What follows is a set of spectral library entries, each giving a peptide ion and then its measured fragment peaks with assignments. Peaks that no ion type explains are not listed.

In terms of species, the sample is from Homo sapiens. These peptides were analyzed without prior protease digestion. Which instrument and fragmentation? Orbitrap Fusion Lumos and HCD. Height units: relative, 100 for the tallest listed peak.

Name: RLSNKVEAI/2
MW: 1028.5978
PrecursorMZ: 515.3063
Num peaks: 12
132.102 48 y1
203.139 52 y2
291.671 26 b5-NH3++
340.714 76 b6-H2O++
349.719 28 b6++
414.240 77 b7++
449.759 89 b8++
471.265 34 b4
506.795 24 precursor-NH3++
599.362 70 b5
698.432 100 b6
827.473 63 b7
Estimated probability: 0.99

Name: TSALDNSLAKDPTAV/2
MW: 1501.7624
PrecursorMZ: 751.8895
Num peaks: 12
171.076 86 b2-H2O
189.087 40 b2
189.123 29 y2
242.113 100 b3-H2O
260.124 56 b3
387.224 41 y4
701.382 44 y7
901.497 27 y9
1099.532 38 b11-NH3
1113.538 29 y11-NH3
1116.549 47 b11
1130.567 27 y11
Estimated probability: 0.99

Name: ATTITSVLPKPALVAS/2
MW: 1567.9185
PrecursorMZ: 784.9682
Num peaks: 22
171.113 13 int. VA
177.087 28 y2
187.144 13 int. TI-CO
215.139 18 int. TI
226.155 35 int. PK
256.129 76 b3-H2O
274.139 18 b3
282.180 17 int. PAL
369.213 20 b4-H2O
381.250 16 int. PALV
488.272 16 b5
507.329 34 int. PKPAL
557.331 34 y6
606.398 90 int. PKPALV
656.362 25 b7-H2O
769.445 16 b8-H2O
782.477 100 y8
895.562 69 y9
994.632 16 y10
1081.661 39 y11
1182.708 66 y12
1293.781 36 b13
Estimated probability: 0.99

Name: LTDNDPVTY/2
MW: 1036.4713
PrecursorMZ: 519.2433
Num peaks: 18
136.076 48 imm Y
182.081 96 y1
187.144 11 a2
197.128 14 b2-H2O
215.139 14 b2
265.118 16 y2-H2O
280.166 10 int. PVT-H2O
283.129 100 y2
298.176 14 int. PVT
345.105 12 int. DND
444.207 6 b4
446.152 16 int. TDND
461.239 11 y4-H2O
541.226 14 b5-H2O
542.208 8 b5-NH3
559.235 41 b5
656.287 16 b6
755.356 29 b7
Estimated probability: 0.99

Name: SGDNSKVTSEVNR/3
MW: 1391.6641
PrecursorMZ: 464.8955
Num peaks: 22
117.066 24 a2
145.061 34 b2
175.119 11 y1
216.134 11 int. SK
230.077 9 int. DN
260.088 16 b3
272.135 8 y2-NH3
289.162 21 y2
388.230 48 y3
510.278 18 y9++
517.273 44 y4
567.299 17 y10++
589.259 9 b6
604.305 84 y5
624.812 28 y11++
644.813 13 y12-NH3++
653.325 43 y12++
687.343 10 y6-H2O
688.325 18 b7
705.353 100 y6
804.421 78 y7
932.511 10 y8
Estimated probability: 0.99